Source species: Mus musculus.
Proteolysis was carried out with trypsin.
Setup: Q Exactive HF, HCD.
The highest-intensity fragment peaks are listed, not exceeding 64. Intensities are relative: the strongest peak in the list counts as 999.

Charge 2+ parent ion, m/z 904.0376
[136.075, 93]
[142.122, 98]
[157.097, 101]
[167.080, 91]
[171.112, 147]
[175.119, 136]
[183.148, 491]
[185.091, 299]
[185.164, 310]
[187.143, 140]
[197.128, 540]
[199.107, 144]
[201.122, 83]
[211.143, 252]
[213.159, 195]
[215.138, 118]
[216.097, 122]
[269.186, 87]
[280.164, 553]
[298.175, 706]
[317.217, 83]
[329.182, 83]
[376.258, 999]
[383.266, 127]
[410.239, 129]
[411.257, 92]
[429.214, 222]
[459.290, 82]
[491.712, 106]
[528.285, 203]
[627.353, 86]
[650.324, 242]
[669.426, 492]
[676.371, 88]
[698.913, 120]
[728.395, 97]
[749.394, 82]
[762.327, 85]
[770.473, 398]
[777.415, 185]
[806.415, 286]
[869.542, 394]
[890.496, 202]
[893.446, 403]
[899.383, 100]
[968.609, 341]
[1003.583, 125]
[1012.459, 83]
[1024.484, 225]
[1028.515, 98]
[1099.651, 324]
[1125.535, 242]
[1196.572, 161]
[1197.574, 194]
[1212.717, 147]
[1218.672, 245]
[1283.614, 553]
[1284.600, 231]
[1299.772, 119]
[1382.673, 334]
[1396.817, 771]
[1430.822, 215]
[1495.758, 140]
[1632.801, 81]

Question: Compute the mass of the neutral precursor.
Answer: 1806.061 Da, the result of (m/z minus 1.00728) times 2.

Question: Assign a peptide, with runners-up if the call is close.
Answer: LSPLPSLMVVTPLAQIK 99%

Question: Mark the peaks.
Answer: 201.122 b2, 280.164 b3-H2O, 298.175 b3, 383.266 a4, 410.239 internal PLAQ, 411.257 b4, 429.214 internal PSLM, 459.290 y4, 528.285 internal PSLMV, 627.353 internal PSLMVV, 669.426 y6, 698.913 y13++, 770.473 y7, 869.542 y8, 968.609 y9, 1099.651 y10, 1299.772 y12, 1396.817 y13

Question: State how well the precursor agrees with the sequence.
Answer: Error in ppm: -4.6 (calculated m/z 904.0417).

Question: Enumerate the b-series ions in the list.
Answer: b2, b3 and b4.